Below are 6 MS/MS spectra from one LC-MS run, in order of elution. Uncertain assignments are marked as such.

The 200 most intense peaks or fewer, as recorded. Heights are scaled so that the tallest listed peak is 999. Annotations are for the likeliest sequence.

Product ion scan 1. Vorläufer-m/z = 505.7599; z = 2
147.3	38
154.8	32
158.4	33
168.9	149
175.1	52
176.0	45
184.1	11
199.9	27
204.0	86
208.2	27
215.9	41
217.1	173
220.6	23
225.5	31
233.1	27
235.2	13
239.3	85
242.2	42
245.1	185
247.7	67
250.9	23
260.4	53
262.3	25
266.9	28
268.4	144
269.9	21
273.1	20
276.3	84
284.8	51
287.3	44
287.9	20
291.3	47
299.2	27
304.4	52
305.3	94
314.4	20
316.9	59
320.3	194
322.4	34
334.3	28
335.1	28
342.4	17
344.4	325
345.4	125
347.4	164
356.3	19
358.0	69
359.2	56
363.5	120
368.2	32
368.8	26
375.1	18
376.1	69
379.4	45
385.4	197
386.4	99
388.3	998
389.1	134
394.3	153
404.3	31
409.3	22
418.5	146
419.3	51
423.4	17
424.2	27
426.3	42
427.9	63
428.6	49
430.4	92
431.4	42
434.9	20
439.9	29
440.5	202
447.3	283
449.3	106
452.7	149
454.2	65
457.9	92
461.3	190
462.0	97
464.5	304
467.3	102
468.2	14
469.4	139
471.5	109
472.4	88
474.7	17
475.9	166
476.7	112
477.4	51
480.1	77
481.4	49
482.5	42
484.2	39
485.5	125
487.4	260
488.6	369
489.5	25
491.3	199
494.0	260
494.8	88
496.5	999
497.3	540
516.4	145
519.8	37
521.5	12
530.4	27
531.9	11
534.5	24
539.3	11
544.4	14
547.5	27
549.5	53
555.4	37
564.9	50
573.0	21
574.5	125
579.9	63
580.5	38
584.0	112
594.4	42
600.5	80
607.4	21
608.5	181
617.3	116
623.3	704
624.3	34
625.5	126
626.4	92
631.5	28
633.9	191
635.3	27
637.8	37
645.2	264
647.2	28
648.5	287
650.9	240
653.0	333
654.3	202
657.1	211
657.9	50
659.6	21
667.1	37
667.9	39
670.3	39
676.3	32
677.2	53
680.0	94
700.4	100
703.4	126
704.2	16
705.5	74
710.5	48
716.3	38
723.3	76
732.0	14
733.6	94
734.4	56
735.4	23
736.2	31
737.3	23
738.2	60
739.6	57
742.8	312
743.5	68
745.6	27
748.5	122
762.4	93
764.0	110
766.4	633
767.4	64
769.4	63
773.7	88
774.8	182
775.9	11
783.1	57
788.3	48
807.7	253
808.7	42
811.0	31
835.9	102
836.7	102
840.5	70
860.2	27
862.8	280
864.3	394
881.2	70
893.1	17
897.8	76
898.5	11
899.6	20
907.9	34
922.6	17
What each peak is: 204.0 -> y(3) | 217.1 -> a(2) | 245.1 -> b(2) | 388.3 -> y(5) | 389.1 -> y(5) 13C | 467.3 -> a(4) | 496.5 -> precursor-H2O 2+ | 516.4 -> y(6) | 623.3 -> b(5) | 624.3 -> b(5) 13C | 703.4 -> b(6)-NH3 | 766.4 -> y(8) | 767.4 -> y(8) 13C | 864.3 -> b(8)
Matches:
  IMIHQPSGGA (prob. 99%)
Modified residues: none; Order taken from the database: I1-M2, I3-H4, P6-S7, G9-A10

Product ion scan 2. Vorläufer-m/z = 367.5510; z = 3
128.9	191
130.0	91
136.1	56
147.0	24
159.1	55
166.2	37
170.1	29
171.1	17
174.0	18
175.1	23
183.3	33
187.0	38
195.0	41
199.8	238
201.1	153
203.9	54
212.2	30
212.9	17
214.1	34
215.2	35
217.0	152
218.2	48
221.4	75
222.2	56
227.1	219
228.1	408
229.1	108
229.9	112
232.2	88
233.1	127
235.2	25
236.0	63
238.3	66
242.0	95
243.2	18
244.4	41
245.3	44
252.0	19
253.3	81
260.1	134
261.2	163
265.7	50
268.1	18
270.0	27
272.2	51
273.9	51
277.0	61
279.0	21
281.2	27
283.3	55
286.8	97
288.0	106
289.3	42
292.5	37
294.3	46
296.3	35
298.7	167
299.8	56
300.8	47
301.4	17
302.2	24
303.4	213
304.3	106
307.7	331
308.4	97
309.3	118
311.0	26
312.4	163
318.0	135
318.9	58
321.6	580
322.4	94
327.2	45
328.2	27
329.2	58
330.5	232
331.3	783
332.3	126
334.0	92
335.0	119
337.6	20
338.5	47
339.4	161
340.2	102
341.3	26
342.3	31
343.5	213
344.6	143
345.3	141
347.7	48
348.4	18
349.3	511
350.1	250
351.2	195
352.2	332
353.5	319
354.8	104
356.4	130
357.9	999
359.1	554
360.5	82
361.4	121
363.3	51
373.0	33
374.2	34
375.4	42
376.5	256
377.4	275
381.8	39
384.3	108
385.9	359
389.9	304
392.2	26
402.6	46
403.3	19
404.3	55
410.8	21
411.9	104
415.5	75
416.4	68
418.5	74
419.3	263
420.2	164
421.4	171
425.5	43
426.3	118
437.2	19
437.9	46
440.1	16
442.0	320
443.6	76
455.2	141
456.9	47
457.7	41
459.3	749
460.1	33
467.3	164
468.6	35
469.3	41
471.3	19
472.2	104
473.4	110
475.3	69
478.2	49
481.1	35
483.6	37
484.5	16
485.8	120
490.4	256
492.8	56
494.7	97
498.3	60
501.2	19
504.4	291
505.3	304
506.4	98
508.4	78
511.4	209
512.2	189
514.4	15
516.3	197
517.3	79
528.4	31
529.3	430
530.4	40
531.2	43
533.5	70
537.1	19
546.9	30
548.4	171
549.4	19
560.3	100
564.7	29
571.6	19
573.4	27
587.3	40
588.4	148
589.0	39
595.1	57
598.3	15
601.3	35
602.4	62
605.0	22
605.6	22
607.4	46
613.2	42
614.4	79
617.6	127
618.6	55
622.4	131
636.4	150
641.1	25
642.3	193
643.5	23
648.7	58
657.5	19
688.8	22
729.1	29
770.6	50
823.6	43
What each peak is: 260.1 -> y(2) | 286.8 -> y(5) 2+ | 321.6 -> b(6) 2+ | 331.3 -> y(3) | 385.9 -> b(7) 2+ | 421.4 -> b(8) 2+ or y(8)-H2O 2+ | 459.3 -> y(4) | 460.1 -> y(4) 13C | 529.3 -> b(5) | 530.4 -> b(5) 13C | 642.3 -> b(6) | 643.5 -> b(6) 13C
Matches:
  LKGDDLQAIK (prob. 85%)
Modified residues: none; Order taken from the database: L1-D5, I9-K10

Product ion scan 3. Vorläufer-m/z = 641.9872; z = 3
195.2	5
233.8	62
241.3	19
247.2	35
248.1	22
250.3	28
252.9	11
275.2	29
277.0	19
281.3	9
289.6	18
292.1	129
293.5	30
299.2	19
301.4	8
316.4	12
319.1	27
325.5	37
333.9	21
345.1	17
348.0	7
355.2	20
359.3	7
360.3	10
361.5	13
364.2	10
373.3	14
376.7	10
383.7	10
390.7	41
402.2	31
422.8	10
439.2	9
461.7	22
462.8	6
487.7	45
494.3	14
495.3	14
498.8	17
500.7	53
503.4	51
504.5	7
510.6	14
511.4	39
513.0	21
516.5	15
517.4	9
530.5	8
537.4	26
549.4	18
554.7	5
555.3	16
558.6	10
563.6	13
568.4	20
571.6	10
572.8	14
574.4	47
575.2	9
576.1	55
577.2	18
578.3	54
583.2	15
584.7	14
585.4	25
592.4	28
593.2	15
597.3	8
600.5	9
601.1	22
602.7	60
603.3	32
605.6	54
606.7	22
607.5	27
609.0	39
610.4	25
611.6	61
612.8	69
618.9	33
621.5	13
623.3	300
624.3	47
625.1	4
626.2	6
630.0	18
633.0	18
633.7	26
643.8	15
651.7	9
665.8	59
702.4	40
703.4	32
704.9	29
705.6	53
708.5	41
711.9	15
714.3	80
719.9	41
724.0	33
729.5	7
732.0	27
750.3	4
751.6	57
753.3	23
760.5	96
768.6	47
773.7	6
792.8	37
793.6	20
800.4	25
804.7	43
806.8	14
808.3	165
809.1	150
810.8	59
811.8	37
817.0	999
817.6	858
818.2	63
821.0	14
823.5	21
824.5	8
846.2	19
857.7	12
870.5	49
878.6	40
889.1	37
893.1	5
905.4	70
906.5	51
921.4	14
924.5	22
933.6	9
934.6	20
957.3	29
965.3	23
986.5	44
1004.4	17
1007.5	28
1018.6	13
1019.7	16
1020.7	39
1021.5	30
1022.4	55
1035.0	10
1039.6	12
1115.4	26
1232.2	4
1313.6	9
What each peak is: 760.5 -> b(14) 2+ | 808.3 -> b(15)-H2O 2+ | 817.0 -> b(15) 2+ | 905.4 -> y(16) 2+
Matches:
  LGPARHGEM[Oxidation]WAISPNDR selected as M+1 (prob. 90%)
Modified residues: oxidation on M9; Order taken from the database: G2-P14, D16-R17

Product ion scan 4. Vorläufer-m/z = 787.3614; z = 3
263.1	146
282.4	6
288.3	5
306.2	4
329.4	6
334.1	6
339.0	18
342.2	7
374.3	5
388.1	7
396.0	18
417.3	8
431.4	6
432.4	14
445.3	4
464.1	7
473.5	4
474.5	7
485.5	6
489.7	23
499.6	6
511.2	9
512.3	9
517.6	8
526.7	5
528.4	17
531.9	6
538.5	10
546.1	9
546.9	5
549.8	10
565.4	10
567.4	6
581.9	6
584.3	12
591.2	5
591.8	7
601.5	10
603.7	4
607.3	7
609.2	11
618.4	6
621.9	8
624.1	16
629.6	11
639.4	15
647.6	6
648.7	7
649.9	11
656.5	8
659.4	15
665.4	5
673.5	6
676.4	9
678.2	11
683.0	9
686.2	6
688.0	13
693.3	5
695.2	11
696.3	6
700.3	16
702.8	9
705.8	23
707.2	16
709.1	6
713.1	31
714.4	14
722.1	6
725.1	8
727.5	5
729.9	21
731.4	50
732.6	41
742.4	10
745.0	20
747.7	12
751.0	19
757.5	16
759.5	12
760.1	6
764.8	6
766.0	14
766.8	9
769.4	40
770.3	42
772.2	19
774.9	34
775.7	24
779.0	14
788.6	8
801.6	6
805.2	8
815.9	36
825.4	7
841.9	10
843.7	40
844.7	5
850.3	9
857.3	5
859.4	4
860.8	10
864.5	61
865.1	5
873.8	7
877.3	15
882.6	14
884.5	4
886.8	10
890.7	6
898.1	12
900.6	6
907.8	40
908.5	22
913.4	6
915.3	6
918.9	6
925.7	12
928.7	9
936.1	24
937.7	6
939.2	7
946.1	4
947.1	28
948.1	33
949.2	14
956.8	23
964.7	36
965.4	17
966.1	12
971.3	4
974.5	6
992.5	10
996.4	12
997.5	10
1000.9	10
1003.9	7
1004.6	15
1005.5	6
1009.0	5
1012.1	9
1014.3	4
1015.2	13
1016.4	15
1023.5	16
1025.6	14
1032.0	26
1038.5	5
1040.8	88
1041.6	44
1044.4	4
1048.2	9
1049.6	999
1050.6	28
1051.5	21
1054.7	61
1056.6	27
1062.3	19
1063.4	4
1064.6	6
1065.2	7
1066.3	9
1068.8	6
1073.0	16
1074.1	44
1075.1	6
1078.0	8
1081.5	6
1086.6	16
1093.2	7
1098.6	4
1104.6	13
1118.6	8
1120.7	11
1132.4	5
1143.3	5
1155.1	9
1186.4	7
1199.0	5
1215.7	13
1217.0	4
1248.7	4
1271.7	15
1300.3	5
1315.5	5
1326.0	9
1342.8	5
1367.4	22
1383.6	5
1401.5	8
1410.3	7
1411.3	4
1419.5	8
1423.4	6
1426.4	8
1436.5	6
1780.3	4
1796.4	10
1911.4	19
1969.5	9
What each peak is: 263.1 -> y(2) | 731.4 -> b(7) | 815.9 -> y(17) 2+ | 843.7 -> y(8) | 844.7 -> y(8) 13C | 864.5 -> b(18) 2+ | 907.8 -> b(19) 2+ | 1040.8 -> b(22)-H2O 2+ | 1049.6 -> b(22) 2+ | 1056.6 -> b(11)-NH3
Matches:
  EN[Deamidated]GSDNLPSSAGSGDKPLSDPAPF (prob. 75%)
  ENGSDN[Deamidated]LPSSAGSGDKPLSDPAPF (prob. 10%)
The peaks do not settle the modification site.

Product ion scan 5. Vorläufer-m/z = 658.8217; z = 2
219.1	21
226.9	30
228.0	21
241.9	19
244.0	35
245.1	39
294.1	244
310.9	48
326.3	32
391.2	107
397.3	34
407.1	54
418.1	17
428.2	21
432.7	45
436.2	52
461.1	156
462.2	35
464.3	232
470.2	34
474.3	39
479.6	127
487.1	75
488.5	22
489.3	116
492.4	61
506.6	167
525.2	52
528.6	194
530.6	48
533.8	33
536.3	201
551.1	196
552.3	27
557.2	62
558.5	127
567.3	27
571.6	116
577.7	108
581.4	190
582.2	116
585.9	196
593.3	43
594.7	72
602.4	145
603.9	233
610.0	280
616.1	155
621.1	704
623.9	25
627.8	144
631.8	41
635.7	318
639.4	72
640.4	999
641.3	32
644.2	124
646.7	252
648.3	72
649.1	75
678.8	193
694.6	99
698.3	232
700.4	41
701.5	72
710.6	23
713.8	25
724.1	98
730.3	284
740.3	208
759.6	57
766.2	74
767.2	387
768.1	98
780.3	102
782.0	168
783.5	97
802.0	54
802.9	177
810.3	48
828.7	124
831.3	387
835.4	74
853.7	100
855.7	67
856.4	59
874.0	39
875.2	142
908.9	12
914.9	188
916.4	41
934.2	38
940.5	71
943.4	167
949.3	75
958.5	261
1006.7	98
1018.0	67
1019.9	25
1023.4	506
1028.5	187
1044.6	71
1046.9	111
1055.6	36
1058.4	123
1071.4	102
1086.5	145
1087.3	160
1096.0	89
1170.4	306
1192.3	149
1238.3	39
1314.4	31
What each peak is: 294.1 -> y(3) | 407.1 -> y(4) | 464.3 -> y(5) | 536.3 -> b(5) | 593.3 -> b(6) | 835.4 -> b(8)-H2O | 1006.7 -> y(11) | 1023.4 -> b(10) | 1170.4 -> b(11)
Matches:
  FYGPAGPYGIFAG (prob. 80%)

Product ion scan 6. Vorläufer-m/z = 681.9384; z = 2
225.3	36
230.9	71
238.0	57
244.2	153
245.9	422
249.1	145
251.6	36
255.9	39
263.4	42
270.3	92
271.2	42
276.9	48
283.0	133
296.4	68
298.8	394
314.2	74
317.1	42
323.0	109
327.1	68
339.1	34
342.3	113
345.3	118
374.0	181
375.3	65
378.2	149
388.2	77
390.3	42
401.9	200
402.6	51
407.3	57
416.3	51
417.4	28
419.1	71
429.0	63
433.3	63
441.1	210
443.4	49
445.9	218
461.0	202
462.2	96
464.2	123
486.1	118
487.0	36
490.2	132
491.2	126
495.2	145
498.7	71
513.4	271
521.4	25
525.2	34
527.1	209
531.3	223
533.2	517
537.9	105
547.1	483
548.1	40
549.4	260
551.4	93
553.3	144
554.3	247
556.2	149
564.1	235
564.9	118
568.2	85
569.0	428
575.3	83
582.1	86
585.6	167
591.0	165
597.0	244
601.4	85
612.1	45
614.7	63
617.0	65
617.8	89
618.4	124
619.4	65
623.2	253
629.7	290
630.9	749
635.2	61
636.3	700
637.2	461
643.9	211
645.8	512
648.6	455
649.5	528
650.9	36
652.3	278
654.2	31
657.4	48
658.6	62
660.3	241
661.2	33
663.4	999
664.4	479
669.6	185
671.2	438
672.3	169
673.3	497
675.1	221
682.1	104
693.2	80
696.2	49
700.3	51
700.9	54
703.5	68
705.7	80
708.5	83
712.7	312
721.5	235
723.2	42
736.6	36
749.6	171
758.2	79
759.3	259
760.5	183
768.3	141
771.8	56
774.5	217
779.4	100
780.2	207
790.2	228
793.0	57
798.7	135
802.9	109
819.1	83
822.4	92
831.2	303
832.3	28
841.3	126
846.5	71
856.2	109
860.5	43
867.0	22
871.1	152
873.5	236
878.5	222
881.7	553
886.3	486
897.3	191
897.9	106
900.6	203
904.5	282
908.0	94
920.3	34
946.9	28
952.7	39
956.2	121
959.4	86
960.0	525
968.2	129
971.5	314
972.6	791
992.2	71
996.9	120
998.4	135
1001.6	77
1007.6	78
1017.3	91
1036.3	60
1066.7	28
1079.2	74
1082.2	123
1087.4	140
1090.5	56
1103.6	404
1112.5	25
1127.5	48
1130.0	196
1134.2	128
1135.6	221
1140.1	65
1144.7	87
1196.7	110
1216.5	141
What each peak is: none made
Matches: no confident match

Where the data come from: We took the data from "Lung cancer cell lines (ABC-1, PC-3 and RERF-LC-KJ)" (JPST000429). The specimen is from Homo sapiens. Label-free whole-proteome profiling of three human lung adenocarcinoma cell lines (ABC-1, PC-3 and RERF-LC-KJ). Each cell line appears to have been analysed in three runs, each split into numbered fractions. Conditions of this sample: strain: ABC-1; material: cells; health: lung adenocarcinoma. The proteins had been digested by trypsin. Mass spectrometer LTQ Orbitrap, fragmentation CID. Low-resolution MS/MS; allow 0.5 m/z on fragment masses.